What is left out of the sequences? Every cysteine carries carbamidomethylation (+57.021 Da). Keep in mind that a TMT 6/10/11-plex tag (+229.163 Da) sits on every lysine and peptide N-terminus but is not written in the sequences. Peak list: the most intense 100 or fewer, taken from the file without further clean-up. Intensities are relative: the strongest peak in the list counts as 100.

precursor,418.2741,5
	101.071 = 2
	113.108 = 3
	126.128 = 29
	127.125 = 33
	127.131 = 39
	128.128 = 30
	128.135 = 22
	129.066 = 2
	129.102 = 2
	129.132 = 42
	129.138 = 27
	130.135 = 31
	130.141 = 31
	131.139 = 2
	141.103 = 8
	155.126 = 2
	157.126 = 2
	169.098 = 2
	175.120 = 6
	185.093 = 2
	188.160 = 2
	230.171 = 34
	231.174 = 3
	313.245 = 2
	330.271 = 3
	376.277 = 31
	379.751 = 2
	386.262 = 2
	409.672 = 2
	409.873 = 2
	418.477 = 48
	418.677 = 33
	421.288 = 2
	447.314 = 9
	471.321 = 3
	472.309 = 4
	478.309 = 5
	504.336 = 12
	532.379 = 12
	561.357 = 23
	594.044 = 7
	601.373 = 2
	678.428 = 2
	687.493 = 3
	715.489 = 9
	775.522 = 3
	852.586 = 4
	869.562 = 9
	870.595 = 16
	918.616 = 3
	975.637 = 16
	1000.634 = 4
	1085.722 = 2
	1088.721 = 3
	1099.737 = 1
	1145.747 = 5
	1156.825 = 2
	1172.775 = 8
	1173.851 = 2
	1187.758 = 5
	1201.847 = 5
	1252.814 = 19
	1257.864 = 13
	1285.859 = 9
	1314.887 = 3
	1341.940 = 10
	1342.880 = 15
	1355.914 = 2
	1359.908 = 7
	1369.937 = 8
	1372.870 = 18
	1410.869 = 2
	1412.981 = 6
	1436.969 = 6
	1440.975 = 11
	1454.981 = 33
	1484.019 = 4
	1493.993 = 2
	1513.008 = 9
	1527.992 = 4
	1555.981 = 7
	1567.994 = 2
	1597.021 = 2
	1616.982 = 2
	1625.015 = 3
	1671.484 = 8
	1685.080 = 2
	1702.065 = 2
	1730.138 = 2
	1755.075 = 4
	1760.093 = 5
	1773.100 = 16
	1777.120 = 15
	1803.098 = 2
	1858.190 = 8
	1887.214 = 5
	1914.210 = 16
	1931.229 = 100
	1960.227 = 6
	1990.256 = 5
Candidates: {"GAKPGVTKEKR": "90%"}
PTMs: only the fixed ones
Calculated mass: 2086.3398 Da
Matched intensity: 38%
Bonds covered: 5 of 10
Residues the ladder does not order: G1-A2, P4-G5, V6-E9
Peak labels: y1 at 175.120 | y2 at 532.379 | y8 at 1372.870 | y9 at 1730.138 | b3 at 715.489 | b5 at 869.562 | b9 at 1555.981 | y8-NH3++ at 678.428 | a3 at 687.493 | a9 at 1527.992 | whole tag at 230.171 | reporter at 126.128 | reporter at 127.125 | reporter at 127.131 | reporter at 128.128 | reporter at 128.135 | reporter at 129.132 | reporter at 129.138 | reporter at 130.135 | reporter at 130.141 | reporter at 131.139 | whole tag 13C at 231.174

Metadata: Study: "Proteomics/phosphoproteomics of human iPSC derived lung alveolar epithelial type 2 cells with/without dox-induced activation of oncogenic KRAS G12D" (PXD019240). Sample: Homo sapiens. The digestion used trypsin. The data come from Q Exactive HF-X. Processing: isotope clusters collapsed and converted to charge 1; other peaks left as measured.